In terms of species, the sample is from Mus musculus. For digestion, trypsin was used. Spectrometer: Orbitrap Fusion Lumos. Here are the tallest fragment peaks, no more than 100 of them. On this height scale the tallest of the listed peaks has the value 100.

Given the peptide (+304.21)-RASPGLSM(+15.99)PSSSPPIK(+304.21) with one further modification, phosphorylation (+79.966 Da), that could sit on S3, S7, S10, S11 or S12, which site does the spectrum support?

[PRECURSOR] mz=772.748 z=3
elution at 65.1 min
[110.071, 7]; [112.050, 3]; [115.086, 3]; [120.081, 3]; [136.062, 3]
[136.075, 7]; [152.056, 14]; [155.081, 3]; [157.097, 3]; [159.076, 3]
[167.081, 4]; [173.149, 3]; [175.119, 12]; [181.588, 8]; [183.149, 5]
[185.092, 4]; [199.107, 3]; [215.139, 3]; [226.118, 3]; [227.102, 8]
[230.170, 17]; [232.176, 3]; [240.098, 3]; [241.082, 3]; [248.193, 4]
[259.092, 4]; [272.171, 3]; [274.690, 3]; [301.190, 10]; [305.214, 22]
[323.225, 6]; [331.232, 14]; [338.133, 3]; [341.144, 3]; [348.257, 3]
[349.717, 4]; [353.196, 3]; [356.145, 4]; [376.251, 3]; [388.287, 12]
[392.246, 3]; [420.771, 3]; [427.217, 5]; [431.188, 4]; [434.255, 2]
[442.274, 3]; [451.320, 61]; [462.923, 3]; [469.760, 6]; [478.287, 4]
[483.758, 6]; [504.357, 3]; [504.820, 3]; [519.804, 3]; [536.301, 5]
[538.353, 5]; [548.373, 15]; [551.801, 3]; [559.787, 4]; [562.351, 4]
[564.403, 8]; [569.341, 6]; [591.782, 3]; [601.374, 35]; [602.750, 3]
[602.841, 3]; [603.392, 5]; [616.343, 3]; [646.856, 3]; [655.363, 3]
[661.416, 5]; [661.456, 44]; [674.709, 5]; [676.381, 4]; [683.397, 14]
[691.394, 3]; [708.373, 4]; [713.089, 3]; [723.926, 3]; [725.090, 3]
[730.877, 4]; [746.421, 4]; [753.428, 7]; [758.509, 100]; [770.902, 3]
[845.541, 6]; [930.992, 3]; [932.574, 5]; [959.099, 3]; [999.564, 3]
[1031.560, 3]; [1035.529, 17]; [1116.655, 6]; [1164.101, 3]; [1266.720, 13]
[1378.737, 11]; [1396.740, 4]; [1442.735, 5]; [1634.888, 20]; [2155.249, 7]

Localized to S3: (+304.21)-RAS(+79.97)PGLSM(+15.99)PSSSPPIK(+304.21). Ion(s) b5²⁺ at 427.217 and b6²⁺ at 483.758: match for S3, no match for S7. Agreement with b5²⁺ at 427.217, b6²⁺ at 483.758 and y8 at 1116.655 is found for S3 but not for S10. For b5²⁺ at 427.217, b6²⁺ at 483.758 and y8 at 1116.655, S3 gives a match and placement on S11 gives none.

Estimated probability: 0.99
Matched peaks:
155.081	int(PG)
157.097	int(PS-CO)
167.081	int(PS-H2O)
185.092	int(PS)
301.190	b3-H3PO4²⁺
305.214	cleaved tag
331.232	y3²⁺
349.717	b4-H3PO4²⁺
427.217	b5²⁺
451.320	y1
478.287	b7-H3PO4²⁺
483.758	b6²⁺
504.357	a2
551.801	b8-H3PO4²⁺
564.403	y2
591.782	b8-H2O²⁺
601.374	b3-H3PO4
661.456	y3
730.877	b12-H3PO4²⁺
758.509	y4
845.541	y5
932.574	y6
1035.529	b7-H2O
1116.655	y8